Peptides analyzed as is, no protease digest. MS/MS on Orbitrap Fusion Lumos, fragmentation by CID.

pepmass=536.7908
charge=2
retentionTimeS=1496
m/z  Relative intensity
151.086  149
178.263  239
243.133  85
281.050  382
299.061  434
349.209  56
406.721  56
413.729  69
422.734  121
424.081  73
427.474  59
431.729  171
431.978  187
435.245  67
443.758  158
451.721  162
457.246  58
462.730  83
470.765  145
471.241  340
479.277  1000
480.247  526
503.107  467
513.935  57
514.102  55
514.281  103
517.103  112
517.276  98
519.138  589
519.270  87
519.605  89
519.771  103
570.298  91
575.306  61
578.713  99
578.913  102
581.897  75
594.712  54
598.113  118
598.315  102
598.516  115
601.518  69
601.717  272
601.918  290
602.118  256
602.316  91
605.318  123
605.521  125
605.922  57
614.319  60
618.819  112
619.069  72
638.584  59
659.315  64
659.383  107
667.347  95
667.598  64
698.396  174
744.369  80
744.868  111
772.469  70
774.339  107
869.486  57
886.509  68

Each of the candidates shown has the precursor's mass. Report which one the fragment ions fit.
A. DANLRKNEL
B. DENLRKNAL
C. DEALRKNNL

Option A: DANLRKNEL. Looking at matched b and y ions, we get 9 for A, 2 for B and 2 for C.

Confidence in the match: secure, 99%
Annotation:
243.133 y2-H2O
406.721 b7^2
435.245 y7-NH3^2
443.758 y7^2
462.730 b8-NH3^2
470.765 y8-NH3^2
471.241 b8^2
479.277 y8^2
570.298 b5
659.383 y5
698.396 b6
772.469 y6
869.486 y7-NH3
886.509 y7